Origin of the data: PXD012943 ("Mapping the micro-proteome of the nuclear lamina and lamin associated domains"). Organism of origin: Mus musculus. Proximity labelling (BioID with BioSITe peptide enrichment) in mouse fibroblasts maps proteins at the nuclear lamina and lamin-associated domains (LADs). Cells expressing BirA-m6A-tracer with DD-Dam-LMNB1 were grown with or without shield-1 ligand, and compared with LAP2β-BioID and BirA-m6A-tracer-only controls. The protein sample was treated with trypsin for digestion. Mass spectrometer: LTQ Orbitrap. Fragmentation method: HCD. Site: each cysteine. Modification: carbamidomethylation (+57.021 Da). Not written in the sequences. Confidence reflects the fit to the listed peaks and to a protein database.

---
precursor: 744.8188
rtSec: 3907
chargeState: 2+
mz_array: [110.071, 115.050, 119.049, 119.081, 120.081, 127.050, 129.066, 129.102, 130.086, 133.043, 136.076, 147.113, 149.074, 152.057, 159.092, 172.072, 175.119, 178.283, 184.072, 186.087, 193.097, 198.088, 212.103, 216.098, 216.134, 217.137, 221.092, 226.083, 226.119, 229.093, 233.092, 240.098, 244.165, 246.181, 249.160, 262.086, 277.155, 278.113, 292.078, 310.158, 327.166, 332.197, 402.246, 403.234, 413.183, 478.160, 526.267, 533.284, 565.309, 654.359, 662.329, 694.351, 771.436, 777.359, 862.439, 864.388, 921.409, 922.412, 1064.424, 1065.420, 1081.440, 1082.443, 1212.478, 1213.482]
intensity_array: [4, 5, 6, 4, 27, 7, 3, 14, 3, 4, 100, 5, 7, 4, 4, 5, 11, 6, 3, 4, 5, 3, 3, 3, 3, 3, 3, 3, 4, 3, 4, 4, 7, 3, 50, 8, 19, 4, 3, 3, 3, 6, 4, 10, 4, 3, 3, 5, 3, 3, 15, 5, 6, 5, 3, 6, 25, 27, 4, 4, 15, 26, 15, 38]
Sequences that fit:
- YIMCGSDEMNIR - 99%
PTMs: only the fixed ones
Calculated mass: 1487.6207 Da
Precursor error: +1.6 ppm
Matched intensity: 51%
Cleavages seen: 9 of 11
Source protein: DDB1- and CUL4-associated factor 13 (Dcaf13, Q6PAC3)
Species: Mus musculus
Neutral mass: 1487.623 Da
Order not shown by the fragments: Y1-I2, N10-I11
Fragment matches: {"136.08": "immonium Y", "249.16": "a2", "922.41": "y8 M+1", "921.41": "y8", "277.16": "b2", "662.33": "y5", "1212.48": "y10", "1081.44": "y9", "175.12": "y1", "864.39": "y7", "777.36": "y6", "533.28": "y4", "133.04": "immonium C(cam)", "402.25": "y3", "292.08": "internal-MC"}